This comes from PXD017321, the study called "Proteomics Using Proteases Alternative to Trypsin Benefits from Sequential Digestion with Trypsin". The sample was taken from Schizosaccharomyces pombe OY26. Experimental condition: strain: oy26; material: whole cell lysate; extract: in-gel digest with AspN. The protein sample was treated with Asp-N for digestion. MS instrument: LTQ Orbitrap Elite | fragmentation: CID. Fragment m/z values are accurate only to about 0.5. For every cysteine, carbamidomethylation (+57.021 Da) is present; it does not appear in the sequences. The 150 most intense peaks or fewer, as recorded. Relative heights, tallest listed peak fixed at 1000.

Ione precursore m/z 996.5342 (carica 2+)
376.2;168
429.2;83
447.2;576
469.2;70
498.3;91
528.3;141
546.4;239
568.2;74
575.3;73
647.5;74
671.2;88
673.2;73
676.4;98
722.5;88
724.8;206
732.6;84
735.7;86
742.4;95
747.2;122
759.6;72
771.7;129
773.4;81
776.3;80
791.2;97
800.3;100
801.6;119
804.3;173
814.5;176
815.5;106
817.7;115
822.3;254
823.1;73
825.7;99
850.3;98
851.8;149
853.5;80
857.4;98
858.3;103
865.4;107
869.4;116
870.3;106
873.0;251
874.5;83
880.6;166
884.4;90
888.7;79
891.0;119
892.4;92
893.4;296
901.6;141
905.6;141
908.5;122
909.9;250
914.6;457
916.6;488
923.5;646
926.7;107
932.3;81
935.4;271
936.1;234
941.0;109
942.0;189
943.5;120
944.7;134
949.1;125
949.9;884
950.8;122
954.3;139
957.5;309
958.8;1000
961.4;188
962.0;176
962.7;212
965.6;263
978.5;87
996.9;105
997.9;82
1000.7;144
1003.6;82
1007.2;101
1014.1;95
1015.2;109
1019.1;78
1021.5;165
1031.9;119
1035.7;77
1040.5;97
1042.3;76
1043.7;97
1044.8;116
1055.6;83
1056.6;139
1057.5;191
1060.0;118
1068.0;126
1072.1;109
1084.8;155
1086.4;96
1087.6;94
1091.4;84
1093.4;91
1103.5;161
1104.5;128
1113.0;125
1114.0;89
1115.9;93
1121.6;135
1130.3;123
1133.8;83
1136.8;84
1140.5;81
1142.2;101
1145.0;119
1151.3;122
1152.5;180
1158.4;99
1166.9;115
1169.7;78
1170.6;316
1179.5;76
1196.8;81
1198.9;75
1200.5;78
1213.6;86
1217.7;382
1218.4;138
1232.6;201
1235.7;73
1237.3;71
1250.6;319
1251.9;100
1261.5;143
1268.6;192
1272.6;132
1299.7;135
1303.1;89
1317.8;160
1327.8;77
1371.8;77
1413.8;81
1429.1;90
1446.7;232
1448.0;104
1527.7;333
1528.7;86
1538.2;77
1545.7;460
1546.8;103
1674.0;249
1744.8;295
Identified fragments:
m/z 958.8: b18++
m/z 923.5: b17++
m/z 447.2: y5
m/z 1545.7: b14
m/z 1527.7: b14-H2O
m/z 1250.6: y12
m/z 1170.6: b11
m/z 1744.8: b16
m/z 935.4: y9
m/z 822.3: y8
m/z 546.4: y6
m/z 1446.7: b13
m/z 1057.5: b10
m/z 1152.5: b11-H2O
m/z 528.3: b5 or y6-H2O
m/z 1121.6: y11
m/z 1546.8: b14 isotope
m/z 742.4: b7
m/z 1528.7: b14-H2O isotope
m/z 429.2: y5-H2O
m/z 853.5: b8-H2O
m/z 823.1: y8 isotope
m/z 673.2: y13-H2O++
Ranked matches: {"DVSLLTIEEGIFEVKATAG": "99%"}
Precursor error: +3.8 ppm
Cleavages seen: 9 of 18
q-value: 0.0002
Order taken from the database: D1-I7, E9-G10, F12-E13, K15-A16